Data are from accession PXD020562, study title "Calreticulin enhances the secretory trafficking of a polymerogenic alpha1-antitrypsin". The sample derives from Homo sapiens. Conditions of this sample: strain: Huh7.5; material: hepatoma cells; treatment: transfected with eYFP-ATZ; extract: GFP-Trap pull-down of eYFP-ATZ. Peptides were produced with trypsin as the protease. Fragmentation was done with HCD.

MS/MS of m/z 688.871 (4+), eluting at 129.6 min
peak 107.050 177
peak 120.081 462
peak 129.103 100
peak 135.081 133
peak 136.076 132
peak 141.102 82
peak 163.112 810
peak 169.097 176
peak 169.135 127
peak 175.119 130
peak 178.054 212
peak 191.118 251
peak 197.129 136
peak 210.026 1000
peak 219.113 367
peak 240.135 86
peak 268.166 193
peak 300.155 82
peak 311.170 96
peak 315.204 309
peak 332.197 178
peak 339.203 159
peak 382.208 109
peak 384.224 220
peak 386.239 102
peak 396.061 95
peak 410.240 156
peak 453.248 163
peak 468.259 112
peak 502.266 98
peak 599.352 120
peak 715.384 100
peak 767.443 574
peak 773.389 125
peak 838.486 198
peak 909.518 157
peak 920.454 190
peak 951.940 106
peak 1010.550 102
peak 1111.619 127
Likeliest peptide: AFLADPSAFVAAAPVAAATTAAPAAAAAPAK
Conf.: 90%
Also possible: nothing close
Mods: none; Chemical formula: C126H198N32O37; Bond coverage: 12 of 30; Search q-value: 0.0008; Taxon: Homo sapiens; Measured neutral mass: 2751.455 Da
Identified fragments: 315.204 (y3 +PAK), 386.239 (y4 +A), 599.352 (y7 +AAA), 767.443 (y9 +PA), 384.224 (y9^2), 838.486 (y10 +A), 909.518 (y11 +A), 1010.550 (y12 +T), 1111.619 (y13 +T), 219.113 (b2 +AF), 332.197 (b3 +L), 773.389 (b8), 920.454 (b9 +F), 129.103 (y1-18), 191.118 (a2), 141.102 (int AP-28), 169.097 (int AP), 169.135 (int PV-28), 197.129 (int PV), 240.135 (int AAP), 268.166 (int APV), 300.155 (int LAD), 311.170 (int AAAP), 339.203 (int AAPV), 382.208 (int PAAAA), 410.240 (int PVAAA), 453.248 (int PAAAAA), 502.266 (int PSAFV), 120.081 (imm(F))